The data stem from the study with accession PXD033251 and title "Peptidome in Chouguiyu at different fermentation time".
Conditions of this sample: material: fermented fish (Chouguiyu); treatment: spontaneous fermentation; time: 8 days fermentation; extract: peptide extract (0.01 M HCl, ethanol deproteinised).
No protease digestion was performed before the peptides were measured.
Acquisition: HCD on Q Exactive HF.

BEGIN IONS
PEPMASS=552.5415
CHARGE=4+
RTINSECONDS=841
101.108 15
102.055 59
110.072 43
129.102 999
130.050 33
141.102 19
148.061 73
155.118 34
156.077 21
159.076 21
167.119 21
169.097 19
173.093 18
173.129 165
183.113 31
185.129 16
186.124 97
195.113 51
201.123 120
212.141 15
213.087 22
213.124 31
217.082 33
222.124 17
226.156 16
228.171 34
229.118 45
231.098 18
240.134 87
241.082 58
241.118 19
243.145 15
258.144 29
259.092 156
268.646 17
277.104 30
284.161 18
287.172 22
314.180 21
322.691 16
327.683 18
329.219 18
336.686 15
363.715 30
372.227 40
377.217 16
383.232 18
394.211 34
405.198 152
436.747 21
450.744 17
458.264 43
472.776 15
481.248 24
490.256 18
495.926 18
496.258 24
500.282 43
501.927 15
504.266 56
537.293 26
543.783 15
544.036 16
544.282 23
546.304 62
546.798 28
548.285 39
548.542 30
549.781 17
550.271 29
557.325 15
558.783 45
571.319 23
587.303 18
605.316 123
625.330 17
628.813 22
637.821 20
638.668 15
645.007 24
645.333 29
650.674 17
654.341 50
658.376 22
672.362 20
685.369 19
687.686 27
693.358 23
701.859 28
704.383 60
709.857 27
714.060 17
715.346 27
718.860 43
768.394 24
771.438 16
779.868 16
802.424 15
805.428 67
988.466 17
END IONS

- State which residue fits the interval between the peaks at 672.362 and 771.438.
  The observed gap, 99.076, agrees with the residue mass of valine (V), 99.068.

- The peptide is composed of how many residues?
  The peptide is 21 residues long.

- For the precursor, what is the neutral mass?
  2206.137 Da, obtained as 4 × (m/z − 1.00728).

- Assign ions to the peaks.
  148.061  y1
277.104  y2
405.198  y3
504.266  y4
605.316  y5
704.383  y6
805.428  y7
546.304  y10++
654.341  y12++
718.860  y13++
768.394  y14++
650.674  y19+++
258.144  b2
500.282  b5
571.319  b6
672.362  b7
336.686  b7++
771.438  b8
450.744  b9++
558.783  b11++
637.821  b13++
701.859  b14++
501.927  b15+++
130.050  y1-H2O
259.092  y2-H2O
587.303  y5-H2O
394.211  y7-H2O++
458.264  y8-H2O++
537.293  y10-H2O++
645.333  y12-H2O++
709.857  y13-H2O++
240.134  b2-H2O
241.118  b2-NH3
327.683  b7-H2O++
377.217  b8-H2O++
549.781  b11-H2O++
550.271  b11-NH3++
628.813  b13-H2O++
693.358  b14-NH3++
101.108  a1
287.172  a3
548.285  precursor-NH3++++
243.145  internal GGK
314.180  internal GGKA
329.219  internal KTV
102.055  immonium E

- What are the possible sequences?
  KEGGKATVETDTGKTVTVKEE
P(correct): 99%

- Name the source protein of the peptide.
  Fast skeletal muscle myosin heavy chain isoform 2 (G0YU49), residues 55 to 75 (shared; other genes: 3).

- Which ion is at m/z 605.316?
  m/z 605.316, ion y5, the last 5 residues (TVKEE), charge 1+.

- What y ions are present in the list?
  y1, y2, y3, y4, y5, y6, y7, y10, y12, y13, y14 and y19.

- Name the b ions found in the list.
  b2, b5, b6, b7, b8, b9, b11, b13, b14 and b15.